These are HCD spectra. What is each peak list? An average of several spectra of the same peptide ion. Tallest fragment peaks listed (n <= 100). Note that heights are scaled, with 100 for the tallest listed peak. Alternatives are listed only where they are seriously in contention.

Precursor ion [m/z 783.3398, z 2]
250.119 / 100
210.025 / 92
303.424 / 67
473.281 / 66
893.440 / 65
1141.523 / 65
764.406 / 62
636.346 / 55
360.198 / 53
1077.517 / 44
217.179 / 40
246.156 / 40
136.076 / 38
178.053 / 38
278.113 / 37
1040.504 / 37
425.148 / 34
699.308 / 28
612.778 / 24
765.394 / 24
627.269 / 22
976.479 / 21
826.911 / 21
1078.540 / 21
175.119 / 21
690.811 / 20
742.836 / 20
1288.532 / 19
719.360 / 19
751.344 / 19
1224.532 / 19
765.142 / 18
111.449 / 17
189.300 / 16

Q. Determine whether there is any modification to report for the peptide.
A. Yes, record oxidation on M3 and oxidation on M5.

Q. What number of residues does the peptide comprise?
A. Number of residues: 12.

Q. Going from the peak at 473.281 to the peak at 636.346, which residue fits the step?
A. A difference of 163.065 is observed; it matches tyrosine (Y), residue mass 163.063.

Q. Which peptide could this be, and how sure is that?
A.
- NYM[+15.9949]TM[+15.9949]EQYLNAR	99%

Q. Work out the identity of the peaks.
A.
175.119	y1
246.156	y2
360.198	y3
473.281	y4
636.346	y5
764.406	y6
893.440	y7
1141.523	y9
278.113	b2
425.148	b3
976.479	y8-CH4SO
1077.517	y9-CH4SO
250.119	a2
751.344	precursor-CH4SO++
136.076	imm Y

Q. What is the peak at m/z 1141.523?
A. The ion y9 gives the peak at m/z 1141.523; it corresponds to the last 9 residues (TMEQYLNAR), charge 1+.